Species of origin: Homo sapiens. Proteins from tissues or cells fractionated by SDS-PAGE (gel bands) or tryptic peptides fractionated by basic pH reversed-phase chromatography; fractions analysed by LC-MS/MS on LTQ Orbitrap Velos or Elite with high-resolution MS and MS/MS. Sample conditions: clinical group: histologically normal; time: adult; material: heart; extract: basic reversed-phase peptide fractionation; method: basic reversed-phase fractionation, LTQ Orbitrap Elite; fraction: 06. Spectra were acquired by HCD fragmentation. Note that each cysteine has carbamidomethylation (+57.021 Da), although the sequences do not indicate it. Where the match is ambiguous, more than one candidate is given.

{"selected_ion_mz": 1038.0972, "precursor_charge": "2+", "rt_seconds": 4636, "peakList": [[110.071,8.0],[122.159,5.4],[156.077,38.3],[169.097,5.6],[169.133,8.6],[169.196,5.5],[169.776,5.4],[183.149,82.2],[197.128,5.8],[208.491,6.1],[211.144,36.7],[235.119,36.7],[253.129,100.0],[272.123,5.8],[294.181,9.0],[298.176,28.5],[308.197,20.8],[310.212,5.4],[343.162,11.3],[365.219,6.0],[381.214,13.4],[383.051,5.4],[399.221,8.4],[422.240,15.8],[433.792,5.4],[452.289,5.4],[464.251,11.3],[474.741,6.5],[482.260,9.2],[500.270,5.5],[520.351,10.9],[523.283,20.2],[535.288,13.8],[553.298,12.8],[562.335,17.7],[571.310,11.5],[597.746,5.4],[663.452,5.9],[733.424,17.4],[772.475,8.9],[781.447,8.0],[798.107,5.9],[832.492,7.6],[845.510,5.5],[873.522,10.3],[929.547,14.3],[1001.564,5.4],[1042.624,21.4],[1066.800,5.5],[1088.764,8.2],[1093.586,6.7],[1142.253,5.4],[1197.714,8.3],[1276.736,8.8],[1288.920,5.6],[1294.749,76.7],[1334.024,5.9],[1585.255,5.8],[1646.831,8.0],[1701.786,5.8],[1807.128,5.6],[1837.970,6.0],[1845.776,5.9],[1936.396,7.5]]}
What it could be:
  PIPISTTAPPVQTPLPVIPH - high
Modifications: none
Elemental formula: C98H159N23O26
Error: -1.4 ppm
Bond coverage: 8 of 19
Species: Homo sapiens
Peak labels: 110.071 -> immonium H; 156.077 -> y1; 169.097 -> internal-AP; 169.133 -> internal-PV-CO; 183.149 -> a2; 197.128 -> internal-PV; 211.144 -> b2; 235.119 -> y2-H2O; 253.129 -> y2; 294.181 -> internal-PPV; 298.176 -> internal-PIS; 308.197 -> b3; 310.212 -> internal-LPV; 365.219 -> internal-APPV; 399.221 -> internal-PIST; 422.240 -> internal-PPVQ; 500.270 -> internal-PISTT; 520.351 -> internal-PLPVI; 562.335 -> y5; 571.310 -> internal-PISTTA; 772.475 -> y7; 781.447 -> b8; 873.522 -> y8; 1276.736 -> y12-H2O; 1294.749 -> y12